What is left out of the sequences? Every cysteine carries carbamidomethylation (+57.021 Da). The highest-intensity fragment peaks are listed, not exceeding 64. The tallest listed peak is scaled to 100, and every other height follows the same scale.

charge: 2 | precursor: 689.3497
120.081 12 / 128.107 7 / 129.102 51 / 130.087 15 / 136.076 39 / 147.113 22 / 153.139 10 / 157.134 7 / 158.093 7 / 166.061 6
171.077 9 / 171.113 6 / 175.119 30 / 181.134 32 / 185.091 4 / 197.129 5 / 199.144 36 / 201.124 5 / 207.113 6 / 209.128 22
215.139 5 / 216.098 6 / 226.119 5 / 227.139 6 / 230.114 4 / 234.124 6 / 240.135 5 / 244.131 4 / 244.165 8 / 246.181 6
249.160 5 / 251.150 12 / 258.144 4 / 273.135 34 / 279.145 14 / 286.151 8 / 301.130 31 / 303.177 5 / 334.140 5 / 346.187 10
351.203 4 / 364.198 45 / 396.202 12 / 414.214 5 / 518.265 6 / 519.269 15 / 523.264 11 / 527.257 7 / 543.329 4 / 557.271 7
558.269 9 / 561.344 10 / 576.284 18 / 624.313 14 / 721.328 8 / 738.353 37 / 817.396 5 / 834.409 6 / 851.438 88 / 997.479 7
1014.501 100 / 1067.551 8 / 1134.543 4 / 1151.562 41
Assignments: 175.119 -> y(1); 303.177 -> y(2); 523.264 -> y(4); 624.313 -> y(5); 738.353 -> y(6); 851.438 -> y(7); 1014.501 -> y(8); 1151.562 -> y(9); 576.284 -> y(9)^2+; 227.139 -> b(2); 364.198 -> b(3); 527.257 -> b(4); 158.093 -> y(1)-NH3; 286.151 -> y(2)-NH3; 721.328 -> y(6)-NH3; 834.409 -> y(7)-NH3; 997.479 -> y(8)-NH3; 1134.543 -> y(9)-NH3; 209.128 -> b(2)-H2O; 346.187 -> b(3)-H2O; 199.144 -> a(2); 216.098 -> int NT; 251.150 -> int IH; 273.135 -> int HY-CO; 301.130 -> int HY; 414.214 -> int IHY; 136.076 -> imm Y
Sequences that fit:
* (ac)-AIHYLNTGYQR | 0.90
Modifications: acetylation on the N-terminus | Order taken from the database: A1-I2, G8-Y9

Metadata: The protease here was trypsin. Spectra were recorded on Q Exactive using HCD fragmentation.